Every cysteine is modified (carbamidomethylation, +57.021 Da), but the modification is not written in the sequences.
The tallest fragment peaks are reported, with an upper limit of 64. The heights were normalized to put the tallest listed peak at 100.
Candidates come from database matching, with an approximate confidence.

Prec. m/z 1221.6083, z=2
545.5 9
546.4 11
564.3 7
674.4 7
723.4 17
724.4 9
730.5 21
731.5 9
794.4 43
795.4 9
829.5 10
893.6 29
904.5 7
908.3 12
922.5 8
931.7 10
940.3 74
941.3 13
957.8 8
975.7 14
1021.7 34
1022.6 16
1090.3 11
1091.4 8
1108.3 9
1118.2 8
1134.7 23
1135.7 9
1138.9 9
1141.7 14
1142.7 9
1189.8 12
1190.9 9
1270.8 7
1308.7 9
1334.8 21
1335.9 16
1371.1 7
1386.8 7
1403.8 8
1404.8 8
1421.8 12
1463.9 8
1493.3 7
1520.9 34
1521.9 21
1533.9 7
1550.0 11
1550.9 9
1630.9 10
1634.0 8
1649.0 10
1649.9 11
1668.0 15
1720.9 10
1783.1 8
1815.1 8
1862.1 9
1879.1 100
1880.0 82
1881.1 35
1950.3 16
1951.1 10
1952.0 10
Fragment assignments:
1879.1  y18
1880.0  y18 M+1
940.3  y18²⁺
794.4  y8
1021.7  y10
1520.9  y15
893.6  y9
1134.7  y11
1334.8  y13
1521.9  y15 M+1
723.4  y7
1335.9  y13 M+1
1022.6  y10 M+1
1668.0  y16
975.7  y19²⁺
1421.8  b13
1550.0  b14
1649.9  y16-H2O
546.4  b5-H2O
1630.9  b15-H2O
1649.0  b15
1135.7  y11 M+1
795.4  y8 M+1
1550.9  b14 M+1
724.4  y7 M+1
1308.7  b12
1862.1  y18-NH3
922.5  b8
1404.8  b13-NH3
1403.8  b13-H2O
1463.9  y14
904.5  b8-H2O
564.3  b5
Proposed peptide: MLTFAPNFGEEALQVASGM[Oxidation]ALTK
Certainty: 0.99
Mods: oxidation on M19
Molecular formula: C108H172N26O34S2
Intensity explained: 68%
Bond coverage: 11 of 22
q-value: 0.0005
Species: Mesomycoplasma hyopneumoniae
Precursor neutral mass: 2441.202 Da

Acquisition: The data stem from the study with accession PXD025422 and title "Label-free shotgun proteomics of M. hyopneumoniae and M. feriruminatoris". Species in the dataset: Mesomycoplasma hyopneumoniae 232 and Mycoplasma feriruminatoris. Washed cell pellets lysed in urea or SDS (FASP) buffer, reduced, alkylated, digested with Lys-C then trypsin, C18 desalted; nanoLC C18 120 min gradient on LTQ-Orbitrap Velos Pro, positive DDA top-20 CID. Conditions of this sample: strain: 232; material: cells; medium: Hayflick medium without glucose with 0.5% sodium pyruvate; time: 48 h growth. The proteins had been digested by trypsin. Acquisition details: instrument LTQ Orbitrap Velos, fragmentation CID. Fragments were measured at unit resolution, so match them within 0.5 m/z.